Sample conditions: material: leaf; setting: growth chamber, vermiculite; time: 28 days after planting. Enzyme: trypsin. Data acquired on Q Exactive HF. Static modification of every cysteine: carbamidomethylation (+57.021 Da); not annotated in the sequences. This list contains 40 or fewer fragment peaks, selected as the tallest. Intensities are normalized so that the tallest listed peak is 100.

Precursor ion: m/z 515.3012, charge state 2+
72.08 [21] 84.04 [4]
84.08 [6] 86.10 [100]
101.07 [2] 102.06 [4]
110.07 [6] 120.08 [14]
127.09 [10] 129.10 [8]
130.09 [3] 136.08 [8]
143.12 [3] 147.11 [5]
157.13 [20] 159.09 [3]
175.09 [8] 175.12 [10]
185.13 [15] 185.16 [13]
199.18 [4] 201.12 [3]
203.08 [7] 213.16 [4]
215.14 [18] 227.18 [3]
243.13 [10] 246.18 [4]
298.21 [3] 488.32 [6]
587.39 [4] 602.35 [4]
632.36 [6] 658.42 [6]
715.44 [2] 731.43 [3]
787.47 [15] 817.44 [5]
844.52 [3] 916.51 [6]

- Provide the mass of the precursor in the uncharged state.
  With 1.00728 as the proton mass, (m/z − 1.00728) × 2 = 1028.588 Da.

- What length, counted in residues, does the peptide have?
  It contains 9 residues.

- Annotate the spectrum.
  175.12 [y1 +R], 488.32 [y4 +SLL], 587.39 [y5 +V], 658.42 [y6 +A], 787.47 [y7 +E], 916.51 [y8 +E], 243.13 [b2 +IE], 215.14 [a2], 199.18 [internal LL-CO], 201.12 [internal SL], 227.18 [internal LL], 72.08 [V immonium], 84.04 [E-H2O immonium], 86.10 [L/I immonium], 102.06 [E immonium]

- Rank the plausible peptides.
  IEEAVSLLR
Chance of being right: 99%
Looks chimeric with: AILVGESIVK, 2+, precursor 514.82. Ions: 147.11 [y1], 185.13 [b2], 246.18 [y2], 298.21 [b3], 632.36 [y6], 731.43 [y7], 844.52 [y8]